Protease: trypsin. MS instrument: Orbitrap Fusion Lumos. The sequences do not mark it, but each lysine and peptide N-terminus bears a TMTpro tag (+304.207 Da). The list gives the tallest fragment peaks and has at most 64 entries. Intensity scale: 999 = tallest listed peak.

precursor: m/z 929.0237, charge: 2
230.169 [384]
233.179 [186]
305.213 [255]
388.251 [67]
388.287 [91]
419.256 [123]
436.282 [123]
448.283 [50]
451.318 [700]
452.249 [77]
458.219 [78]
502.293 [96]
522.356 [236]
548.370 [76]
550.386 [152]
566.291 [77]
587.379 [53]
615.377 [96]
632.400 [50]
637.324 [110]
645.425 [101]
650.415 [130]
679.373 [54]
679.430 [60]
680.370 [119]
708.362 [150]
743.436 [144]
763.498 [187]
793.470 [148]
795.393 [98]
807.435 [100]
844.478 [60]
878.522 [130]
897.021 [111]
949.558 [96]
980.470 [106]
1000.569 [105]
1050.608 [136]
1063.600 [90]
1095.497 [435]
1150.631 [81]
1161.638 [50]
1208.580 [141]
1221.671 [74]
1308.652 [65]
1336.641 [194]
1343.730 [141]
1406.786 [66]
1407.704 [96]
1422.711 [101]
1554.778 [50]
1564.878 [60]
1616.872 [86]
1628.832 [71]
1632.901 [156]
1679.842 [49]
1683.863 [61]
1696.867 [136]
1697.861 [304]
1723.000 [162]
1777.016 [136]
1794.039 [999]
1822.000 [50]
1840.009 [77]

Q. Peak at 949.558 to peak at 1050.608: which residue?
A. Subtraction gives 101.050, which matches the residue mass of threonine (T) (101.048).

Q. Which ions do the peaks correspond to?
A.
305.213  intact tag
451.318  y1
452.249  b1
502.293  b2-CH4SO
550.386  y2
566.291  b2
615.377  b3-CH4SO
679.373  b3
679.430  y3
743.436  b4-CH4SO
793.470  y4
807.435  b4
844.478  b5-CH4SO
897.021  p-CH4SO^2
949.558  y6
1000.569  b7-CH4SO
1050.608  y7
1161.638  y8-NH3

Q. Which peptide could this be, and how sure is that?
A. M(ox)NLQTGVNEVK 99%